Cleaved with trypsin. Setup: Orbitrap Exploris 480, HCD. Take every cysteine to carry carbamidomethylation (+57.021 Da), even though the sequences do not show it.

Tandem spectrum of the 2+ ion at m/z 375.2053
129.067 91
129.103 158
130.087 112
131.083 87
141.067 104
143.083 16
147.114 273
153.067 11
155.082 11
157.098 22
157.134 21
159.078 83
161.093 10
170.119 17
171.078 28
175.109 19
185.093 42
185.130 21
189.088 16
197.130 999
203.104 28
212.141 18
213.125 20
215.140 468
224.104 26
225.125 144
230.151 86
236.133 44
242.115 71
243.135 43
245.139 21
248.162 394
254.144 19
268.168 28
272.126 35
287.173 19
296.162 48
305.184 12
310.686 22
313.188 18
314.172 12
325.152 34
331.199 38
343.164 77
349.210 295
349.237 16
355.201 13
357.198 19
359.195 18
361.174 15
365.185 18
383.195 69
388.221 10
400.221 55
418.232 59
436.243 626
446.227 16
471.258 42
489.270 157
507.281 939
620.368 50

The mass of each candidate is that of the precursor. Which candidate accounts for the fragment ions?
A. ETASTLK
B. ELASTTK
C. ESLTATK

B = ELASTTK. Counting the matched b and y ions gives 3 for A, 10 for B and 4 for C.

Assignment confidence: very strong, 99%
Explained peaks:
* 507.281 = y5+
* 436.243 = y4+
* 215.140 = a2+
* 248.162 = y2+
* 349.210 = y3+
* 147.114 = y1+
* 129.103 = y1-H2O+
* 489.270 = y5-H2O+
* 225.125 = b2-H2O+
* 130.087 = y1-NH3+
* 141.067 = int AS-H2O
* 131.083 = int AS-CO
* 230.151 = y2-H2O+
* 159.078 = int AS
* 383.195 = b4-H2O+
* 418.232 = y4-H2O+
* 620.368 = y6+
* 296.162 = b3-H2O+
* 243.135 = b2+
* 185.093 = int TT-H2O
* 331.199 = y3-H2O+
* 203.104 = int TT
* 171.078 = int ST-H2O
* 310.686 = y6++
* 245.139 = y5-H2O++
* 185.130 = int LA
* 157.134 = int LA-CO
* 175.109 = int TT-CO
* 254.144 = y5++
* 189.088 = int ST
* 361.174 = int ASTT
* 314.172 = b3+
* 161.093 = int ST-CO